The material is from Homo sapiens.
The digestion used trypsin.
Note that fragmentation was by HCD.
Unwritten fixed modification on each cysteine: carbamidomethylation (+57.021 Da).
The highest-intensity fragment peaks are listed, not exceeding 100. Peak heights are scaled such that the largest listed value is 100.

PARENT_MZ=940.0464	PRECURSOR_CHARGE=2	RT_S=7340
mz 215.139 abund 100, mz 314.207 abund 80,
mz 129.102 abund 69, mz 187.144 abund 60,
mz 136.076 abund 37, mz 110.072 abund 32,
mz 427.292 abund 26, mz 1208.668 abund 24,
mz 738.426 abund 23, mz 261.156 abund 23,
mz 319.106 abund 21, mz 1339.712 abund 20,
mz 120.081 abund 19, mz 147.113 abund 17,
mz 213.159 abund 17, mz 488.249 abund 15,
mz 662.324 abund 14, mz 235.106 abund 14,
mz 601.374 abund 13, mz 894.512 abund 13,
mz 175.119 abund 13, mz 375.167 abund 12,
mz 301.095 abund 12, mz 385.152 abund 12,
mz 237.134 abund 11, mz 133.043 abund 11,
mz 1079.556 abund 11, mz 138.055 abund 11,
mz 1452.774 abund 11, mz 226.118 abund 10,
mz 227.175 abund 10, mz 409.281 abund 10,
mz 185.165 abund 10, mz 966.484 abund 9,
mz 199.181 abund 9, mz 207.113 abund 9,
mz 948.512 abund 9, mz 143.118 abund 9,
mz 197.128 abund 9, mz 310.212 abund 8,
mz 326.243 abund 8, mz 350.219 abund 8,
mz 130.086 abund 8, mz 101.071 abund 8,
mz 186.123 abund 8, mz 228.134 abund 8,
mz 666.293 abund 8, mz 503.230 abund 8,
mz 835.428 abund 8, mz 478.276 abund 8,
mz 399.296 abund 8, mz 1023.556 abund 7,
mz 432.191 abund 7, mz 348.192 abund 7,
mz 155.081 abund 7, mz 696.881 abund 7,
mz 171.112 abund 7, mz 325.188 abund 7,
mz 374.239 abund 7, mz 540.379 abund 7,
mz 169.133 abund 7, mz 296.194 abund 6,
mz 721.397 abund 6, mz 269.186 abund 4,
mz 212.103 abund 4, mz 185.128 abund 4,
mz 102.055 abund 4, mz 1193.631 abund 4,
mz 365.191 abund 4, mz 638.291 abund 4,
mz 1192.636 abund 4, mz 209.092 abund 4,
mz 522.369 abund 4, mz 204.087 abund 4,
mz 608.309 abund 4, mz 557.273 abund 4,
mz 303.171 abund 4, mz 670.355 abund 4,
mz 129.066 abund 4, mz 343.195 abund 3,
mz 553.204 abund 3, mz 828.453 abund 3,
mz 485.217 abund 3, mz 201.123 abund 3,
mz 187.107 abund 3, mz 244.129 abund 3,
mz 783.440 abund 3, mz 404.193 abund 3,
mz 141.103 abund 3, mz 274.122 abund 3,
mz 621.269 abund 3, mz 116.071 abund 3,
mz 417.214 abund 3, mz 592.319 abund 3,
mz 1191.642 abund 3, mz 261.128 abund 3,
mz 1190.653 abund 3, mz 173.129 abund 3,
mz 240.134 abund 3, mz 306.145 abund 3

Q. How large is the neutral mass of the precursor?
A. 1878.078 Da, i.e. (m/z − 1.00728) × 2.

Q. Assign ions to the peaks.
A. 102.055 = imm. E, 110.072 = imm. H, 129.102 = y1-H2O, 130.086 = y1-NH3, 143.118 = internal-GL-CO, 147.113 = y1, 171.112 = internal-GL, 185.165 = internal-LV-CO, 186.123 = internal-GK, 187.144 = a2, 197.128 = b2-H2O, 199.181 = internal-LL-CO, 213.159 = internal-LV, 215.139 = b2, 227.175 = internal-LL, 228.134 = internal-IN, 237.134 = internal-VH, 244.129 = y2-NH3, 261.156 = y2, 296.194 = b3-H2O, 314.207 = b3, 326.243 = internal-LVL, 365.191 = internal-HGGL, 374.239 = y3, 399.296 = a4, 409.281 = b4-H2O, 427.292 = b4, 522.369 = b5-H2O, 540.379 = b5, 601.374 = y6, 670.355 = y13++, 696.881 = b14++, 721.397 = y7-NH3, 738.426 = y7, 783.440 = y15++, 894.512 = y9, 1023.556 = y10, 1190.653 = y12-H2O, 1191.642 = y12-NH3, 1192.636 = y12-NH3 13C, 1193.631 = y12-NH3 13C2, 1208.668 = y12, 1339.712 = y13, 1452.774 = y14

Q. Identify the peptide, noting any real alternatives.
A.
1. TLVLLMGKEGVHGGLINK, 0.99

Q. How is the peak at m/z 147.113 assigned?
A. m/z 147.113 represents y1, namely the last residue (K), charge 1+.

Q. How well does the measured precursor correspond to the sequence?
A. The error is +1.1 ppm relative to the theoretical m/z of 940.0453.